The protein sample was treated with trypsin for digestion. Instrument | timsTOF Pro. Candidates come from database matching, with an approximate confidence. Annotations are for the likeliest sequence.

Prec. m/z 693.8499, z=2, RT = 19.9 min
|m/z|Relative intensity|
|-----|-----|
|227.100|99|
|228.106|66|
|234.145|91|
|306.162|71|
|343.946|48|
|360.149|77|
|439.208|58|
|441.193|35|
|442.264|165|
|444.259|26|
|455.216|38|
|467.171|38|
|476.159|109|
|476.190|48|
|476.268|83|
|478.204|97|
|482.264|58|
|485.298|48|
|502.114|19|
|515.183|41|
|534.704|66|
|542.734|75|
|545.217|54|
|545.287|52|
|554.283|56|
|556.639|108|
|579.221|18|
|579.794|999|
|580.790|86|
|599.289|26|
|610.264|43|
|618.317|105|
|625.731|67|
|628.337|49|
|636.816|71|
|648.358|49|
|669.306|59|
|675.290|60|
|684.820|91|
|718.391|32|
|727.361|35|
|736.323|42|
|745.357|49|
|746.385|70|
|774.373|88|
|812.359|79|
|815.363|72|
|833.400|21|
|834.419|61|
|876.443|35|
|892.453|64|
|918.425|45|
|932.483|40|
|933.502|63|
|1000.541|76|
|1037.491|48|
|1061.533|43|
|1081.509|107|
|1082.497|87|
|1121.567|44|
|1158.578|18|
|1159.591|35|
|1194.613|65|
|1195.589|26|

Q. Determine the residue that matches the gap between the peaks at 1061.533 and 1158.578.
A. Observed 97.045, residue mass 97.053, matched to proline (P).

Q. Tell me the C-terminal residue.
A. Lysine, written K.

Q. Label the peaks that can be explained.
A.
- y2 +SK, 234.145
- y4 +EL, 476.268
- y6 +LE, 718.391
- y8 +VD, 932.483
- y9 +E, 1061.533
- y10 +P, 1158.578
- y10²⁺, 579.794
- b4, 455.216
- b5 +V, 554.283
- b6 +D, 669.306
- int. PEVD, 441.193

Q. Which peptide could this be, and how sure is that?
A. DLPEVDLEELSK (high)

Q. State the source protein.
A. 25S rRNA (cytosine(2870)-C(5))-methyltransferase (NOP2, P40991), residues 72 to 83.

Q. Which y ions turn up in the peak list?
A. y2, y4, y6, y8, y9 and y10.